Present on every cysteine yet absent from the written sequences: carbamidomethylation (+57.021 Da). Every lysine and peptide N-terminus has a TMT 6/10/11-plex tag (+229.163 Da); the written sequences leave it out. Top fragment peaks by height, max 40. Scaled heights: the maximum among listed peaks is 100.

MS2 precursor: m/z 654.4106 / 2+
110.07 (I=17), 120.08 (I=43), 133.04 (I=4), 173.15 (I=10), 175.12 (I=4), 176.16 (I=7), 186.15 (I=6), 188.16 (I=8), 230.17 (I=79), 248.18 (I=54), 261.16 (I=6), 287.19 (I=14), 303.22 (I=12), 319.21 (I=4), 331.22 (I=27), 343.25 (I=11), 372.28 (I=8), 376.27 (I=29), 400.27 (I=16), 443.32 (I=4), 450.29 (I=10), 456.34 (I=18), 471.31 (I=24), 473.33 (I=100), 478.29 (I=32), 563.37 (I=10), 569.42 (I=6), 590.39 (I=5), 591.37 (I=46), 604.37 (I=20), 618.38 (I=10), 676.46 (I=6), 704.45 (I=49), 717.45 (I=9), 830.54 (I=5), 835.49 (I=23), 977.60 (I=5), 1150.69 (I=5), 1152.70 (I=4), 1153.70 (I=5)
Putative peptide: TFLLMPK
Match confidence: 99%
Other candidates: n/a
PTMs: only the fixed ones; Theoretical neutral mass: 1306.8089 Da; Share of listed intensity explained: 68%; Backbone bonds with an ion: 6 of 6; Protein match: Equilibrative nucleobase transporter 1 (Slc43a3, A2AVZ9); Protein's organism: Mus musculus; Precursor neutral mass: 1306.807 Da; Residues whose order the peaks leave open: none
Fragment ions: F immonium at 120.08 | cleaved tag at 230.17 | FL internal at 261.16 | a1 at 303.22 | b1 at 331.22 | y1 at 376.27 | a2 at 450.29 | y2 at 473.33 | b2 at 478.29 | a3 at 563.37 | b3 at 591.37 | y3 at 604.37 | a4 at 676.46 | b4 at 704.45 | y4 at 717.45 | y5 at 830.54 | b5 at 835.49 | y6 at 977.60

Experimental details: The specimen is from Mus musculus. Sample details: material: primary lung fibroblasts; tmt channels: control, hypoosmotic, hyperosmotic, low temperature, high temperature (duplicates) mixed in one run. The digest was prepared with trypsin. MS/MS on Q Exactive, fragmentation by HCD.